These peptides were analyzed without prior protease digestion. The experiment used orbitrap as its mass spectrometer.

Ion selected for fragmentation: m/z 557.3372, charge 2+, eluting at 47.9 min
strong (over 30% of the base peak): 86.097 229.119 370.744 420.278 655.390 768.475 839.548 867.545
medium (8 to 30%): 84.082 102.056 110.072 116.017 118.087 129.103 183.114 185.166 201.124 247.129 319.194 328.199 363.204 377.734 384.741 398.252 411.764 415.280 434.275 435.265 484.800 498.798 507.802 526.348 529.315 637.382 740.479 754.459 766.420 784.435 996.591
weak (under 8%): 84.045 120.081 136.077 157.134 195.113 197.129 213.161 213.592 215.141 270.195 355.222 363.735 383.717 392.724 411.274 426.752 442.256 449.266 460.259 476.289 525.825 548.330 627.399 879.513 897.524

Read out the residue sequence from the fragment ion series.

The precursor at m/z 557.3372 with charge 2+ has a neutral mass of 1112.660 Da.

Starting from a proton (1.007), the b series reads from the N-terminus:
b2 270.195: +269.188 = a gap that could be L/I + R
b3 398.252: +128.057 = Q
b4 526.348: +128.096 = K
b5 655.390: +129.042 = E
b6 768.475: +113.085 = L/I
b7 867.545: +99.070 = V
b8 996.591: +129.046 = E
Step from the final b ion to the whole peptide (MH+ - H2O): 99.07 = V

These singly charged ions give only part of the sequence: (269.188 Da)QKELVEV. I and L are not distinguished.

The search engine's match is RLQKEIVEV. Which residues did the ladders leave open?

269.188 = RL (calculated 269.185)
The whole peptide comes to 1112.655 Da, against 1112.660 measured.

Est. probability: 99%
Identified fragments: 84.045 Imm-E-H2O, 84.082 Imm-K-NH3, 86.097 Imm-L/I, 102.056 Imm-E, 118.087 y1, 185.166 internal IV-CO, 213.161 internal IV, 229.119 y2-H2O, 247.129 y2, 270.195 b2, 319.194 b5-H2O++, 328.199 b5++, 384.741 b6++, 398.252 b3, 434.275 b7++, 498.798 b8++, 526.348 b4, 548.330 prec-H2O++, 627.399 a5, 637.382 b5-H2O, 655.390 b5, 740.479 a6, 768.475 b6, 839.548 a7, 867.545 b7, 996.591 b8